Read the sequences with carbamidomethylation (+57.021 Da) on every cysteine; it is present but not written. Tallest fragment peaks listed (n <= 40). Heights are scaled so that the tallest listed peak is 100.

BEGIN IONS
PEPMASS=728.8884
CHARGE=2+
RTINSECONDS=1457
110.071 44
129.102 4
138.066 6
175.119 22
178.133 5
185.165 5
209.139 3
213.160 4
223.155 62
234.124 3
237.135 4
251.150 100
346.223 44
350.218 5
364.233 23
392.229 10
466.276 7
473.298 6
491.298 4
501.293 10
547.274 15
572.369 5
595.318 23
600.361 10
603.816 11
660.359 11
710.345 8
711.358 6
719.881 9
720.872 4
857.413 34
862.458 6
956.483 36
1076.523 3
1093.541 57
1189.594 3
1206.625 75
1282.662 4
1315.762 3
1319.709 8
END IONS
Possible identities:
1) HLLHVFDEYKR | almost certain
Molecular formula: C68H101N19O17
Theoretical neutral mass: 1455.7623 Da
Species: Homo sapiens
Measured neutral mass: 1455.762 Da
Ion assignments: {"110.071": "imm H", "175.119": "y1", "209.139": "internal HV-CO", "223.155": "a2", "237.135": "internal HV", "251.150": "b2", "346.223": "b3-H2O", "350.218": "internal LHV", "364.233": "b3", "466.276": "y3", "473.298": "a4", "501.293": "b4", "547.274": "y8 2+", "572.369": "a5", "595.318": "y4", "600.361": "b5", "603.816": "y9 2+", "660.359": "y10 2+", "710.345": "y5", "719.881": "precursor-H2O 2+", "857.413": "y6", "862.458": "b7", "956.483": "y7", "1076.523": "y8-NH3", "1093.541": "y8", "1189.594": "y9-NH3", "1206.625": "y9", "1282.662": "b10", "1319.709": "y10"}

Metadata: Sample species: Homo sapiens. The sample: run type: fraction series; strain: Hep3B; material: cells; health: hepatocellular carcinoma; method: Q Exactive, data-dependent LC-MS/MS; fraction: fraction 12. Acquired with HCD fragmentation.